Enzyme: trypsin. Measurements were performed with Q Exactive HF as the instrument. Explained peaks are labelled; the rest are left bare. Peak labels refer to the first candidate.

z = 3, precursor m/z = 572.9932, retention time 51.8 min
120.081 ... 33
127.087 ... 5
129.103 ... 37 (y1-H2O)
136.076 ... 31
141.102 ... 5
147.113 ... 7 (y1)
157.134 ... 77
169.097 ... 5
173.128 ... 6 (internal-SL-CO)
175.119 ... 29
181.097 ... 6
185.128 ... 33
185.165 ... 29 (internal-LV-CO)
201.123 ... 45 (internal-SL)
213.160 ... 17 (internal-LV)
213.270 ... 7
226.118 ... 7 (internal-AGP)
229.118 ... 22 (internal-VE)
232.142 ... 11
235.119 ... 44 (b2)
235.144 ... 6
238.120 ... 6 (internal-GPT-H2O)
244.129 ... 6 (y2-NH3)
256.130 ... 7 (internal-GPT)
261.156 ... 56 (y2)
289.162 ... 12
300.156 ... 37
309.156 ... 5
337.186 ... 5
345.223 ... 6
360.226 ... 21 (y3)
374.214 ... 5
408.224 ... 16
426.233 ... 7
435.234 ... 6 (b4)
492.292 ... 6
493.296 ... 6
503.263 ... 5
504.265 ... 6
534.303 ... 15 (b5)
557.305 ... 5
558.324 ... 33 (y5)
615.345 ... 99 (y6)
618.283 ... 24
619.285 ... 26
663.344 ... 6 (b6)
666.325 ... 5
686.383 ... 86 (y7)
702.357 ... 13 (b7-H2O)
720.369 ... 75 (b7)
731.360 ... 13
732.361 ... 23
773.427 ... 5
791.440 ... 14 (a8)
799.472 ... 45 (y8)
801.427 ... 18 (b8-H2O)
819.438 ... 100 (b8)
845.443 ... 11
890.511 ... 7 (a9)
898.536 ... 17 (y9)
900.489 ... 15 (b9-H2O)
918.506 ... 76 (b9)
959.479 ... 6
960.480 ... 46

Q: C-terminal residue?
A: That is lysine (K).

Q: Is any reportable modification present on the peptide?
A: Nope.

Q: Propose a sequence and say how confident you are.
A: HPSLVEGVVLAGPTVNK (confident)
Likely interfering peptide: AIDLIDEAGAR/2 at m/z 572.30, with 175.119 -> y1; 185.128 -> b2; 300.156 -> b3; 374.214 -> y4; 618.283 -> y6; 959.479 -> y9